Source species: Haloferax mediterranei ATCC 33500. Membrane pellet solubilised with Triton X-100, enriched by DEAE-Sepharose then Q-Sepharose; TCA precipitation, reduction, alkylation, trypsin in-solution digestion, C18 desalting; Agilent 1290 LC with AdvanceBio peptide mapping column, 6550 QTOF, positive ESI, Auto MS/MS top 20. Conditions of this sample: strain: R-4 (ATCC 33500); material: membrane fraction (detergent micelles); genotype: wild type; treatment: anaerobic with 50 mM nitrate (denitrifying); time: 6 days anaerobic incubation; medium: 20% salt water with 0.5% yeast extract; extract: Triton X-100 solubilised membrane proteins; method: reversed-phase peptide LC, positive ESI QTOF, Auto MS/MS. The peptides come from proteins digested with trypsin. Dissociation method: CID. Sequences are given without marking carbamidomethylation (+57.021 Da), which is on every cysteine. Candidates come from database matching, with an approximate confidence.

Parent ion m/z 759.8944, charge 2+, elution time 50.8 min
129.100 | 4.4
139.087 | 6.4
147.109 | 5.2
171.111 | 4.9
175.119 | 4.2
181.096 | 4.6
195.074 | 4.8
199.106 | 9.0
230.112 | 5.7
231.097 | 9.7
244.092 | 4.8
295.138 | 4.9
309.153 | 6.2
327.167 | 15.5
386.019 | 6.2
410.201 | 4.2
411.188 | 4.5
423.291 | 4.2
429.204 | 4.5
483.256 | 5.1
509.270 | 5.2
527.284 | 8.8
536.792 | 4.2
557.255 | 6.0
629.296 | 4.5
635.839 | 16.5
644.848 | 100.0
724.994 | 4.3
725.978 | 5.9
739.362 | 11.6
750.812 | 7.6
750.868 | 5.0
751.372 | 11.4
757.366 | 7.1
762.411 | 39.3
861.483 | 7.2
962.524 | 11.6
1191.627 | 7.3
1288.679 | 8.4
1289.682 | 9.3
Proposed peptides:
1) TEPTQTVPVEVYR, near certain
Modifications: none | Calculated mass: 1517.7726 Da | Precursor mass error: +1.1 ppm | Explained intensity: 79% | Organism: Haloferax mediterranei | Residues whose order the peaks leave open: T1-E2, P8-Y12
Marked peaks:
y1: 175.12
y6: 762.41
y7: 861.48
y8: 962.52
y10: 1191.63
y11: 1288.68
y11(2+): 644.85
b2: 231.10
b4: 429.20
b5: 557.26
b7: 757.37
y9-H2O(2+): 536.79
y11-H2O(2+): 635.84
b4-H2O: 411.19
b7-H2O: 739.36
precursor-NH3(2+): 751.37
int PT-CO: 171.11
int PT-H2O: 181.10
int PT: 199.11
int TQ: 230.11
int PTQ-H2O: 309.15
int PTQ: 327.17
int PTQTV: 527.28
y11 M+1: 1289.68